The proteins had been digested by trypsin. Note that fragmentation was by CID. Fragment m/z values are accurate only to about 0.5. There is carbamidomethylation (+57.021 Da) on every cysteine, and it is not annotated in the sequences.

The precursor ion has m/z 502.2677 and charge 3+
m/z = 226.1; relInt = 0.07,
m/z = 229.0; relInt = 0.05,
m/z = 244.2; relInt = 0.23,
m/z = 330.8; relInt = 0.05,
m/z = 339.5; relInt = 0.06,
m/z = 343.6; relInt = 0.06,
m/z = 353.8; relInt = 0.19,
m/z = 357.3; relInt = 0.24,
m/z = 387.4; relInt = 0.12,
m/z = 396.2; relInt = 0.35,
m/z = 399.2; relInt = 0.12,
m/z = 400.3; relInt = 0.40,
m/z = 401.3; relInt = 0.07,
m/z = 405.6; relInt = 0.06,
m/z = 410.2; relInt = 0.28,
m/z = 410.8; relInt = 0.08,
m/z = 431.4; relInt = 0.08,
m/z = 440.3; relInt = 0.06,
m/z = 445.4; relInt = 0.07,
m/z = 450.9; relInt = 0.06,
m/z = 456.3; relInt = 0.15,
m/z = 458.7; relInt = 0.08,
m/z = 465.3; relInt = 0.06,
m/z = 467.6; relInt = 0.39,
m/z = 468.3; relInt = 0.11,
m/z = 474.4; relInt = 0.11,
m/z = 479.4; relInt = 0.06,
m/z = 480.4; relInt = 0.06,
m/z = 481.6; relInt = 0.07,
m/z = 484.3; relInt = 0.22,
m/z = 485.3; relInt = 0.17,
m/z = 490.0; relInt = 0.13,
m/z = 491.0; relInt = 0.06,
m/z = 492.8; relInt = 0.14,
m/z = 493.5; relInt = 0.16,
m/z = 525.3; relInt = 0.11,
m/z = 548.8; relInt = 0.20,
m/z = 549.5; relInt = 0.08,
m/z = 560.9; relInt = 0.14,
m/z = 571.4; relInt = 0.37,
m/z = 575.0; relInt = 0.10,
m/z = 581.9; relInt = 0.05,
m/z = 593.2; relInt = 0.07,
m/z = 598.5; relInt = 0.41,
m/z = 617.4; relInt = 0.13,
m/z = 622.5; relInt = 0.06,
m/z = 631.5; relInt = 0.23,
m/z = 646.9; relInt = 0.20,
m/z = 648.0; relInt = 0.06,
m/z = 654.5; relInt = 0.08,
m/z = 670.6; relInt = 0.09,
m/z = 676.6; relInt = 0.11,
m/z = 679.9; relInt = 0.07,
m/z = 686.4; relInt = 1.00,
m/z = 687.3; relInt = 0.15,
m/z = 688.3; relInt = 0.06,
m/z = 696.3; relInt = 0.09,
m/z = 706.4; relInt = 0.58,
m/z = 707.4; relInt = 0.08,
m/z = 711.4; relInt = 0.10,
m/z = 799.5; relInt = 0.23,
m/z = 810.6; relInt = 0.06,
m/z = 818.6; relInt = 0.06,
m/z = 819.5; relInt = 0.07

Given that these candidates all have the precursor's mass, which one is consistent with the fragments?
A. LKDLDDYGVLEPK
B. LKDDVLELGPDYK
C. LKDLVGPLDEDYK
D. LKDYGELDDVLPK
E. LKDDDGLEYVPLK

The peptide is LKDYGELDDVLPK (D). Matched b and y ions by option: 6 for A, 8 for B, 7 for C, 20 for D and 8 for E.

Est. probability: 99%
Ion assignments: 244.2: y2, 343.6: y6(2+), 353.8: b6(2+), 357.3: y3 or b3, 400.3: y7(2+), 410.2: b7(2+), 456.3: y4, 467.6: b8(2+), 484.3: y9-H2O(2+), 493.5: y9(2+), 525.3: b9(2+), 571.4: y5, 575.0: y10(2+) or b10(2+), 631.5: b11(2+), 679.9: b12(2+), 686.4: y6, 687.3: y6+i, 696.3: y12(2+), 706.4: b6, 707.4: b6+i, 799.5: y7, 819.5: b7